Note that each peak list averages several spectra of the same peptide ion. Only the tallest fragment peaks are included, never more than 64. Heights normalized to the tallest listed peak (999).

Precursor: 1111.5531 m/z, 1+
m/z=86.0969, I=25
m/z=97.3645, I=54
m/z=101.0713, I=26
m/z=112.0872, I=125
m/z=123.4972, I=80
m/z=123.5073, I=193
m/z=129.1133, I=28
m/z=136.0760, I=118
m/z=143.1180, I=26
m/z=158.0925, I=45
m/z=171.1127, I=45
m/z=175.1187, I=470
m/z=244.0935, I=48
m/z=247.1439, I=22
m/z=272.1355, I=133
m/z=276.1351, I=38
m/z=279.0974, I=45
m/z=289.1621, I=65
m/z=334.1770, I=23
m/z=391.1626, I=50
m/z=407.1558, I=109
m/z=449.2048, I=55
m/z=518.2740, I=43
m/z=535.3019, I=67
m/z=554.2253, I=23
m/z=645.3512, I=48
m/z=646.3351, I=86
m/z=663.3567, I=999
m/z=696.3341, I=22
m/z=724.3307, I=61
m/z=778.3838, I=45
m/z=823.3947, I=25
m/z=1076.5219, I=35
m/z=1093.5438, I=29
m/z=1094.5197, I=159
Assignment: GIYDQFVNR - 0.99
Calculated mass: 1110.5458 Da; Share of listed intensity explained: 83%; Cleavages seen: 7 of 8; Taxon: Escherichia coli; Order not shown by the fragments: G1-I2
Annotated peaks:
m/z 663.36: y_5
m/z 175.12: y_1
m/z 1094.52: precursor-NH3
m/z 112.09: imm(R-NH3)
m/z 136.08: imm(Y)
m/z 407.16: int. YDQ
m/z 646.34: y_5-NH3
m/z 535.30: y_4
m/z 289.16: y_2
m/z 724.33: b_6
m/z 449.20: b_4
m/z 391.16: int. DQF
m/z 244.09: int. DQ
m/z 171.11: b_2
m/z 279.10: int. YD
m/z 778.38: y_6
m/z 518.27: y_4-NH3
m/z 276.14: int. QF
m/z 1093.54: precursor-H2O
m/z 129.11: imm(R)
m/z 101.07: imm(Q)
m/z 143.12: a_2
m/z 86.10: imm(L/I)
m/z 823.39: b_7
m/z 334.18: b_3
m/z 554.23: int. YDQF
m/z 247.14: int. FV
m/z 696.33: a_6

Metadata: Sample species: Escherichia coli. Fragmentation | HCD.